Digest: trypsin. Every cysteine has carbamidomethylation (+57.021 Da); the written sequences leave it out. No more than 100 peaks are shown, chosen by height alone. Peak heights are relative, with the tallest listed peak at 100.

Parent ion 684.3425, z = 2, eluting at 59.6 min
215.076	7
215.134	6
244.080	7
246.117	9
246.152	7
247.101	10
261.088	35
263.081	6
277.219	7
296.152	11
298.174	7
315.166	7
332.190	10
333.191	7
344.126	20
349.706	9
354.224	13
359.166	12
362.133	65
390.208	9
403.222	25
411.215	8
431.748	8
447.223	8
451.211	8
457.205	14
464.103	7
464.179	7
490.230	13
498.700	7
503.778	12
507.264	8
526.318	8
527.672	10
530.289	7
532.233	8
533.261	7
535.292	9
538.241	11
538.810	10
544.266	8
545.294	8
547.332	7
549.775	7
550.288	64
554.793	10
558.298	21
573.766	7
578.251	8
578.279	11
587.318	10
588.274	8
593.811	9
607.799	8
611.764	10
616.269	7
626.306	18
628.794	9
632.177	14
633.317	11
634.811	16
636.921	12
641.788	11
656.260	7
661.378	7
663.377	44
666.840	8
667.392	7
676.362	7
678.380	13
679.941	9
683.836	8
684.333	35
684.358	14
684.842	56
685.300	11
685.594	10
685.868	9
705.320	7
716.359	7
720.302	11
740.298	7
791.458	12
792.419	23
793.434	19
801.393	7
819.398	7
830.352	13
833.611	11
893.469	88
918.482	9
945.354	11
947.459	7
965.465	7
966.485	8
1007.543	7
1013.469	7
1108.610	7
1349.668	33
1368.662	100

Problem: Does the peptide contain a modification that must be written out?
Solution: Negative.

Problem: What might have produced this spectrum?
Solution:
1. METITEIFAANK: 0.99

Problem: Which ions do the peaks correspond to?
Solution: 332.190 y3 +ANK | 403.222 y4 +A | 550.288 y5 +F | 663.377 y6 +I | 792.419 y7 +E | 893.469 y8 +T | 503.778 y9^2+ +I | 261.088 b2 +ME | 362.133 b3 +T | 965.465 b8 | 315.166 y3-NH3 | 533.261 y5-NH3 | 545.294 y10-H2O^2+ | 344.126 b3-H2O | 457.205 b4-H2O | 947.459 b8-H2O

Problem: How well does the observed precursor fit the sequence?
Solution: A theoretical m/z of 684.3474 puts the error at -7.2 ppm.

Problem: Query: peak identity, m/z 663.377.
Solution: Peak at m/z 663.377, assigned y6: the last 6 residues (IFAANK), charge 1+.

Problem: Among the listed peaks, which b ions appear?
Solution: b2, b3 and b8.

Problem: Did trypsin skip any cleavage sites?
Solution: There are none.